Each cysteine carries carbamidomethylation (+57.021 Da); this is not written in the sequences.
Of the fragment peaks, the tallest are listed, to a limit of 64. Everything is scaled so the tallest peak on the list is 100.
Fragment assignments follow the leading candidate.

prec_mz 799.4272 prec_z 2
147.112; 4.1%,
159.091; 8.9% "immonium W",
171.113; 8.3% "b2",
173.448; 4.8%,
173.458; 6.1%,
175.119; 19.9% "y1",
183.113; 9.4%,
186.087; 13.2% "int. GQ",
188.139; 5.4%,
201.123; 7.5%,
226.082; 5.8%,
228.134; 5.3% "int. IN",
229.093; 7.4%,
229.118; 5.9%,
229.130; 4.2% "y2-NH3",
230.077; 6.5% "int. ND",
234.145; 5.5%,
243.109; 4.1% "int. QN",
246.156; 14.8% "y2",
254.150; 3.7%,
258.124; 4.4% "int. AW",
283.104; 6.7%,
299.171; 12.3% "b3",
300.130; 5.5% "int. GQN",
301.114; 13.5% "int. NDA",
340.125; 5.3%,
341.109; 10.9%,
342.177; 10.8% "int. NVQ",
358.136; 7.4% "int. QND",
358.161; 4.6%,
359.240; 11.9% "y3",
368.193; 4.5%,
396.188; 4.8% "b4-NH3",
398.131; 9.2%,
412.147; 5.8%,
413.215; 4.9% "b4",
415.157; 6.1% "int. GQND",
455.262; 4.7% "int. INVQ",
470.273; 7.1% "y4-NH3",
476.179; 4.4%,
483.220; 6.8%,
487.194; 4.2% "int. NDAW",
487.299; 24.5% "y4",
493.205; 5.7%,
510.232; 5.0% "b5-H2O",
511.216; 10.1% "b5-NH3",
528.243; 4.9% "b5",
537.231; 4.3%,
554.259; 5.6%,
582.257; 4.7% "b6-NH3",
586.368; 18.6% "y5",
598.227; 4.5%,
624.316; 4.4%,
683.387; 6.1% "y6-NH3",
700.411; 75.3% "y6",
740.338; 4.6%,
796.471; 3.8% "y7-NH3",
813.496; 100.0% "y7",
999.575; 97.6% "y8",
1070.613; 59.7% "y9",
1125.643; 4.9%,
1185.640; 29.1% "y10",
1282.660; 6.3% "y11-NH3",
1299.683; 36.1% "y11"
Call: LGQNDAWINVQIAR - 0.99
Monoisotopic mass: 1596.8372 Da; Precursor mass error: +1.6 ppm; Explained intensity: 81%; Backbone bonds with an ion: 12 of 13; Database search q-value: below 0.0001; Source protein: Tetratricopeptide repeat protein (HMPREF0397_0477, D5RB92); Location: 351-364

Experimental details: The sample originates from Fusobacterium nucleatum subsp. nucleatum ATCC 23726. The sample: strain: ATCC 23726; material: cells; genome: NZ_CP028109.1. Protease for the digest: trypsin. Spectra were acquired by HCD fragmentation; the instrument was Orbitrap Fusion.